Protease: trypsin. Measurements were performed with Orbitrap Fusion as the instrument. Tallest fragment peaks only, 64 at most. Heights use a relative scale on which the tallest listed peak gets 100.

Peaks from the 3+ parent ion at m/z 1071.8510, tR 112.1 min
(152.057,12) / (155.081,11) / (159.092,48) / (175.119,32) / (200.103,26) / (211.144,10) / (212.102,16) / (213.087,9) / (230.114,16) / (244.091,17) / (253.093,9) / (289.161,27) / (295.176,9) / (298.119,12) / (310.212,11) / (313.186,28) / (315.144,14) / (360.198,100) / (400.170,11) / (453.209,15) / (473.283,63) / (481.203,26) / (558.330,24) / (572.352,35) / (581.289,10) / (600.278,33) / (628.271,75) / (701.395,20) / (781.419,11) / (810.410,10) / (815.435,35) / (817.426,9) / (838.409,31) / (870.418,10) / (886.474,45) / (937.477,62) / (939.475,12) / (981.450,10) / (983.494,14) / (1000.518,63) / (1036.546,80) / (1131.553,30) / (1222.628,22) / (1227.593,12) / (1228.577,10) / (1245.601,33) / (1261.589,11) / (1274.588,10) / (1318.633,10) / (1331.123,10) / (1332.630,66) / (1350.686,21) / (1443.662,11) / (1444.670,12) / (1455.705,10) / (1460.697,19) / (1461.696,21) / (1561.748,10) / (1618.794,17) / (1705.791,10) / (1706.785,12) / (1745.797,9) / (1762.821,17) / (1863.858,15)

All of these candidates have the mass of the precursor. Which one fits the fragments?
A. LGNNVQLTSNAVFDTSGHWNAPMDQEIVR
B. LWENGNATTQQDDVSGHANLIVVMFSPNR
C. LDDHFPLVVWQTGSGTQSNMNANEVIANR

C, i.e. LDDHFPLVVWQTGSGTQSNMNANEVIANR.

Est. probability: 99%
Assigned peaks: 360.198 = y3; 1036.546 = b9; 628.271 = b5; 1332.630 = y12; 1000.518 = y9; 473.283 = y4; 937.477 = b8; 159.092 = W immonium; 886.474 = y8; 815.435 = y7; 572.352 = y5; 1245.601 = y11; 600.278 = a5; 175.119 = y1; 838.409 = b7; 1131.553 = y10; 289.161 = y2; 481.203 = b4; 1222.628 = b10; 1461.696 = y13 iso1; 1350.686 = b11; 701.395 = y6; 1460.697 = y13; 1762.821 = y17; 244.091 = internal NE; 230.114 = internal QT; 212.102 = internal QT-H2O; 1863.858 = y18; 453.209 = a4; 315.144 = internal WQ; 983.494 = y9-NH3; 1444.670 = y13-NH3 iso1; 1706.785 = y16 iso1; 1227.593 = y11-H2O; 1443.662 = y13-NH3; 310.212 = internal PLV; 810.410 = a7; 1705.791 = y16; 1228.577 = y11-NH3; 211.144 = internal PL; 1561.748 = y14; 253.093 = internal DH; 1745.797 = y17-NH3